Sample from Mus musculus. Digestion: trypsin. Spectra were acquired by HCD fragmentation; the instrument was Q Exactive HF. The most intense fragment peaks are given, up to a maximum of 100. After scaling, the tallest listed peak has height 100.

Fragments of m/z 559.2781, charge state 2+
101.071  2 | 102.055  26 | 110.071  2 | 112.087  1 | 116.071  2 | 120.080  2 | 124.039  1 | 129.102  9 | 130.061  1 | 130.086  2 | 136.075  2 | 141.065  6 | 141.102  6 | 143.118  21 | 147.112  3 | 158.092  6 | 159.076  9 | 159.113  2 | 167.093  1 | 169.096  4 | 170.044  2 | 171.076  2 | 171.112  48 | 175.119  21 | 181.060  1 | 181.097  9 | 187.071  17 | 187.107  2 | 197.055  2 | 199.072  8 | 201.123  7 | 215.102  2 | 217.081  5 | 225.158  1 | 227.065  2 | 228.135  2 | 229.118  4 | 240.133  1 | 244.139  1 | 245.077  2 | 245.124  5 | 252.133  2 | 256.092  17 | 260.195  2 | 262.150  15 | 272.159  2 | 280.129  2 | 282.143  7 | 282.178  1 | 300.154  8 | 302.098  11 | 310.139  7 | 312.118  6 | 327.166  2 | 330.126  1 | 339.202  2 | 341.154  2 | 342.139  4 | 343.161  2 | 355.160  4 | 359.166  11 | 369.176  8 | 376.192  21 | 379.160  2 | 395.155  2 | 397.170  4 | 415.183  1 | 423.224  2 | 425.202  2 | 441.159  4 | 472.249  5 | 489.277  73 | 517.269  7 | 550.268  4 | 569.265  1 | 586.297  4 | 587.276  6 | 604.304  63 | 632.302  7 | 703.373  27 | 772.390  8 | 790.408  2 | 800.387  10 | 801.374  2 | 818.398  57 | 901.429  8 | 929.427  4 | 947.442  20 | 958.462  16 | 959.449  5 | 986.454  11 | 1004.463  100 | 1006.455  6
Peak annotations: y1 = 175.119, y2 = 262.150, y3 = 376.192, y4 = 489.277, y5 = 604.304, y6 = 703.373, y7 = 818.398, y8 = 947.442, y9 = 1004.463, b2 = 171.112, b3 = 300.154, b4 = 415.183, y1-NH3 = 158.092, y2-H2O = 244.139, y2-NH3 = 245.124, y3-NH3 = 359.166, y4-NH3 = 472.249, y5-H2O = 586.297, y5-NH3 = 587.276, y7-H2O = 800.387, y7-NH3 = 801.374, y8-H2O = 929.427, y9-H2O = 986.454, b3-H2O = 282.143, b4-H2O = 397.170, a2 = 143.118, a3 = 272.159, parent-H2O(2+) = 550.268, internal GE-CO = 159.076, internal GE = 187.071, internal S(+27.99)V-CO = 187.107, internal DL-CO = 201.123, internal S(+27.99)V = 215.102, internal ES(+27.99)-CO = 217.081, internal ES(+27.99)-H2O = 227.065, internal LN = 228.135, internal DL = 229.118, internal ES(+27.99) = 245.077, internal GES(+27.99) = 302.098, internal DLN = 343.161, imm E = 102.055, imm R-NH3 = 112.087
Ranking:
- LGES(+27.99)VDLNSR [90%]
Elemental formula: C45H76N14O19
Share of listed intensity explained: 76%
Bond coverage: 9 of 9
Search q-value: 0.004
Protein match: NACHT, LRR and PYD domains-containing protein 3 (Nlrp3, Q8R4B8)
Protein's organism: Mus musculus